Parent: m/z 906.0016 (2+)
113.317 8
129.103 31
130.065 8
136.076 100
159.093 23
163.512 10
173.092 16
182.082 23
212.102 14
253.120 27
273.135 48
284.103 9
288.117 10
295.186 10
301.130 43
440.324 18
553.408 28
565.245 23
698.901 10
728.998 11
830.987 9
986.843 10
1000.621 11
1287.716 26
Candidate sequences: {"KLVVIGGGYIGTELGTAY": "90%"}
PTMs: none; Formula: C84H135N19O25; Monoisotopic mass: 1809.9877 Da; Bond coverage: 6 of 17; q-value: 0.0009; Observed mass: 1809.989 Da; Cleavage: one end was not made by the enzyme; Order taken from the database: K1-V4, G6-I10, G11-E13, L14-T16
Interpreted peaks:
| m/z | ion |
|---|---|
| 136.076 | imm. Y |
| 553.408 | b5 |
| 253.120 | y2 |
| 1287.716 | b13 |
| 182.082 | y1 |
| 440.324 | b4 |
| 173.092 | internal-TA |
| 1000.621 | b10 |

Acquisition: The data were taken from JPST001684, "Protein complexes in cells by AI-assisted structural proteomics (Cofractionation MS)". Sample from Bacillus subtilis subsp. subtilis str. 168. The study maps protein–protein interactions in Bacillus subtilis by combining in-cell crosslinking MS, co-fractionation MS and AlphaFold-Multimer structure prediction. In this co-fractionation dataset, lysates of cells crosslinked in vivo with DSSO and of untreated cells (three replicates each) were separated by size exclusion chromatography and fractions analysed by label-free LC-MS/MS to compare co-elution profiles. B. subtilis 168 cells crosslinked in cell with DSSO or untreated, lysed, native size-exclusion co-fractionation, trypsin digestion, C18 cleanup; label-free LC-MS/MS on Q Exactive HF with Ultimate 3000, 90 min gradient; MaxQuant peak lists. Experimental condition: strain: 168. The protease used was trypsin.